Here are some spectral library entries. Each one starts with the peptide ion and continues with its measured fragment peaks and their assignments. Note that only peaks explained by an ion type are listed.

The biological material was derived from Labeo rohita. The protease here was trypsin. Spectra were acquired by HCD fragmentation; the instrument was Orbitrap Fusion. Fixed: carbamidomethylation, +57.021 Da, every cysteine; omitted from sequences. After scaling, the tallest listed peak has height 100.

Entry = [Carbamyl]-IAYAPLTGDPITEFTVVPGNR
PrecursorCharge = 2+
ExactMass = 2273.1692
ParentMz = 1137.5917
#Product m/z, Int. (%), annotation
129.101, 5, a1
136.074, 18, imm Y
157.096, 6, b1
183.148, 6, int(PL-28)
211.143, 6, int(PL)
228.132, 44, b2
312.189, 9, int(PLT)
391.194, 37, b3
443.233, 100, y4
462.231, 21, b4
484.235, 30, int(PLTGD)
542.301, 58, y5
742.412, 8, y7
889.472, 9, y8
906.971, 12, y17^2+
1119.567, 10, y10
1329.699, 45, y12
1501.739, 12, y14
1812.927, 19, y17
$$$$
ID confidence: 90%

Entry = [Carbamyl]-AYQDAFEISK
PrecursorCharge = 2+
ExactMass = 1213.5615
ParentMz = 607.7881
#Product m/z, Int. (%), annotation
101.070, 9, imm Q
102.054, 5, imm E
115.049, 6, b1
120.080, 26, imm F
129.101, 11, y1-18
130.086, 4, y1-17
136.074, 100, imm Y
147.111, 11, y1
173.127, 5, int(IS-28)
201.122, 9, int(IS)
216.133, 5, y2-18
234.143, 26, y2
244.091, 8, int(QD)
277.117, 8, int(FE)
278.111, 8, b2
292.126, 17, int(YQ)
315.128, 5, int(QDA)
347.227, 18, y3
348.153, 4, int(AFE)
407.153, 8, int(YQD)
460.228, 14, y8-18^2+
463.179, 14, int(DAFE)
476.267, 12, y4
574.216, 9, b5-18
592.236, 4, b5
623.335, 17, y5
694.372, 15, y6
809.397, 52, y7
920.428, 26, y8-17
937.454, 22, y8
1100.513, 10, y9
$$$$
ID confidence: 85%

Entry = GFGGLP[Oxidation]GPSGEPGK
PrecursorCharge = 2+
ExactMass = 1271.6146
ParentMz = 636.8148
#Product m/z, Int. (%), annotation
102.054, 1, imm E
120.079, 9, imm F
127.085, 2, int(GP-28)
129.101, 7, y1-18
130.085, 3, y1-17
143.116, 3, int(GL-28)
147.111, 5, y1
155.080, 1, int(GP)
171.075, 3, int(P[Oxidation]G)
171.111, 3, int(GL)
177.100, 17, a2
185.090, 1, int(PS)
186.121, 1, y2-18
204.132, 4, y2
205.095, 6, b2
228.132, 3, int(GGL)
262.116, 5, b3
291.143, 6, a4
301.184, 19, y3
319.137, 14, b4
336.168, 3, y7^2+
355.158, 2, int(P[Oxidation]GPS)
371.150, 2, int(PSGE)
404.226, 38, a5
414.209, 2, b5-18
421.203, 23, y9^2+
432.221, 7, b5
487.247, 3, y5
541.220, 26, int(P[Oxidation]GPSGE)
671.330, 8, y7
728.348, 7, y8
823.391, 3, y9-18
841.397, 100, y9
972.437, 2, b11
1011.495, 3, y11
1068.522, 8, y12
$$$$
ID confidence: 90%